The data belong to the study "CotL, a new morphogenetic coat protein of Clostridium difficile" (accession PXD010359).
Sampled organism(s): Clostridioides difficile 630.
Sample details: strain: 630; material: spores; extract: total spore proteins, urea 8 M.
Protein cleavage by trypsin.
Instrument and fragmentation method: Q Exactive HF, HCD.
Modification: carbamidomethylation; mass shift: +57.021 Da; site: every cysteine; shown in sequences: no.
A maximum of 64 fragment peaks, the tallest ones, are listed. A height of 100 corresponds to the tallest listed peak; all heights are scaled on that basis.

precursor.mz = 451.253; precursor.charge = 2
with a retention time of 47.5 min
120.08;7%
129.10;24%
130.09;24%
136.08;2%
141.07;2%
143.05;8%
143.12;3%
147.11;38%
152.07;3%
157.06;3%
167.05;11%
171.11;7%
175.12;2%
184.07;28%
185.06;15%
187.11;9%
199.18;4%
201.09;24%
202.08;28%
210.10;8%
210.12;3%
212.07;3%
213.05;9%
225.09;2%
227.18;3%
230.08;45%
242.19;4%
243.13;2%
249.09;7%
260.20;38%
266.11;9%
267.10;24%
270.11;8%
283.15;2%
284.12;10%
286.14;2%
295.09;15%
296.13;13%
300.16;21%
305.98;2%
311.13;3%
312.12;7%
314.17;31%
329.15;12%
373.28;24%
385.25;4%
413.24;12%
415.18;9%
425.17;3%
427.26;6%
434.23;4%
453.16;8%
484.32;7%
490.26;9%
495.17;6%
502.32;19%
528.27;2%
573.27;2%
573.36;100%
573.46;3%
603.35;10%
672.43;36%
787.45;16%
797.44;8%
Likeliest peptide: NDVAEILK
Confidence: almost certain
PTMs: none; Elemental formula: C39H68N10O14; Calculated monoisotopic mass: 900.4916 Da; Protein match: DUF4116 domain-containing protein (CD630_27510, Q183I8); Location: 170-177; Protein's organism: Clostridioides difficile; Observed mass: 900.491 Da
Marked peaks: 129.10 = y1-H2O, 130.09 = y1-NH3, 143.12 = internal VA-CO, 147.11 = y1, 171.11 = internal VA, 199.18 = internal IL-CO, 201.09 = internal AE, 202.08 = a2, 212.07 = b2-H2O, 213.05 = b2-NH3, 227.18 = internal IL, 230.08 = b2, 242.19 = y2-H2O, 243.13 = internal EI, 260.20 = y2, 286.14 = internal DVA, 300.16 = internal VAE, 311.13 = b3-H2O, 312.12 = b3-NH3, 314.17 = internal AEI, 329.15 = b3, 373.28 = y3, 413.24 = internal VAEI, 415.18 = internal DVAE, 427.26 = internal AEIL, 484.32 = y4-H2O, 502.32 = y4, 573.36 = y5, 672.43 = y6, 787.45 = y7